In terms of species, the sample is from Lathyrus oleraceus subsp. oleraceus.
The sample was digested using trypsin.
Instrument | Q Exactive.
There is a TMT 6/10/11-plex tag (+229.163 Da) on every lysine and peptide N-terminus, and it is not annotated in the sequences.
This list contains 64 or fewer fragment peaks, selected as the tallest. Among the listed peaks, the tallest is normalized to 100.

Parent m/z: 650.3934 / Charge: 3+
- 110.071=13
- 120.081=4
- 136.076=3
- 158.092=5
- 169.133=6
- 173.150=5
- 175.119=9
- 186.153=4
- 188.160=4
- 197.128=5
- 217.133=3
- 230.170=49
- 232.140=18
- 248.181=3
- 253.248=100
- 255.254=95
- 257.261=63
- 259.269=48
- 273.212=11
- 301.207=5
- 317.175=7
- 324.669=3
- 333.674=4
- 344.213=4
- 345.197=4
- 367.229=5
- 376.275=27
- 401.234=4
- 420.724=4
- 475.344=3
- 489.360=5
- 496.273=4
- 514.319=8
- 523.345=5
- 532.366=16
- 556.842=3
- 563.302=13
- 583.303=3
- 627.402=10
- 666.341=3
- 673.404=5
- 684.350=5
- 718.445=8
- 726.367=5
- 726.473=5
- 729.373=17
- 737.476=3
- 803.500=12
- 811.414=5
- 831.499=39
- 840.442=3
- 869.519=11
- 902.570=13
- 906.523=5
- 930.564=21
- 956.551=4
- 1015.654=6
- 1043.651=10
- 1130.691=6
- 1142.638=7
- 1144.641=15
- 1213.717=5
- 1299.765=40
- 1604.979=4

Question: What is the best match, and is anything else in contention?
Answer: DKEVISTWGVK
Match probability: 99%

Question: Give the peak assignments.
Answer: 376.28 y1 +K | 475.34 y2 +V | 532.37 y3 +G | 718.45 y4 +W | 906.52 y6 +ST | 1604.98 y10 | 345.20 b1 +D | 831.50 b3 +KE | 930.56 b4 +V | 1043.65 b5 +I | 1130.69 b6 +S | 556.84 b6-H2O²⁺ | 1213.72 b7-H2O | 803.50 a3 | 902.57 a4 | 1015.65 a5 | 230.17 tag ion

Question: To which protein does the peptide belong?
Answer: Pyruvate kinase (KIW84_062138, A0A9D4W506, Pisum sativum), residues 208 to 218; it is shared, with other genes numbering 1.

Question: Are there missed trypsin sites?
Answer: Cleavage was missed after K2, for a total of 1.